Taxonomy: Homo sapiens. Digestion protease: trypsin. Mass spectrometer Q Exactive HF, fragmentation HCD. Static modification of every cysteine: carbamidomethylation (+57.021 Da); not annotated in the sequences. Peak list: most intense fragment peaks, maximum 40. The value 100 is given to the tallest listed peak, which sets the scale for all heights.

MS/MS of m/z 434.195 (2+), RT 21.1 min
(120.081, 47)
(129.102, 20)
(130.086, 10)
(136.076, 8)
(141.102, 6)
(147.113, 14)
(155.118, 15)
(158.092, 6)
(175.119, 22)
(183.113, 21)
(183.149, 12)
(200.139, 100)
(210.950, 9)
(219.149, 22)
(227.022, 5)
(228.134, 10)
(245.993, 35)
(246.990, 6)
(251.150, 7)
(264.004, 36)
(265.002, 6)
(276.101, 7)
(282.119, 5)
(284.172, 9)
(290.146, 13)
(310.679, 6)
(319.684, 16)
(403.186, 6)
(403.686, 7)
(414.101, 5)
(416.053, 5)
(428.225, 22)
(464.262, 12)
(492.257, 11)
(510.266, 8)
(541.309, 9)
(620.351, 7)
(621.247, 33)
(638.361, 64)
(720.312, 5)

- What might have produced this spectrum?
  FVSEDDR
Match confidence: 95%

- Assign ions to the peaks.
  {"120.081": "immonium F", "158.092": "y1-NH3", "175.119": "y1", "219.149": "a2", "290.146": "y2", "621.247": "y5", "720.312": "y6"}

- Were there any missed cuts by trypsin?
  No, none.

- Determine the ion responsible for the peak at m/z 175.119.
  m/z 175.119, ion y1, the last residue (R), charge 1+.

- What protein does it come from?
  Heat shock 70 kDa protein 4 (HSPA4, P34932), residues 639 to 645.